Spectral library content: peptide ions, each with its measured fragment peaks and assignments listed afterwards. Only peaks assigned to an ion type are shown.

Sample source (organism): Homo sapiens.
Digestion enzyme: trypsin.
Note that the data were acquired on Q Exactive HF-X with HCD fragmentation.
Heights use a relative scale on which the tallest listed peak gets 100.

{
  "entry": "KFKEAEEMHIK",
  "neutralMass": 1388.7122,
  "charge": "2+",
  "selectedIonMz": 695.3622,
  "mz": [129.102, 565.768, 110.072, 260.196, 147.112, 276.171, 986.455, 1114.552, 557.779, 686.847, 631.316, 622.308, 1261.615, 857.425, 1130.531, 101.107, 397.253, 686.347, 528.292, 993.463, 130.086, 968.445, 404.264, 549.261, 786.377],
  "I": [100, 24, 17, 16, 16, 16, 16, 15, 15, 13, 12, 10, 9, 9, 8, 7, 7, 7, 6, 5, 5, 5, 4, 4, 4],
  "label": ["y1-H2O", "b9 2+", "Imm-H", "y2", "y1", "b2", "y8", "y9", "y9 2+", "parent-NH3 2+", "y10 2+", "b10 2+", "y10", "y7", "b9", "a1", "y3", "parent-H2O 2+", "y4", "b8", "y1-NH3", "y8-H2O", "b3", "y9-NH3 2+", "y6"]
}
Confidence: high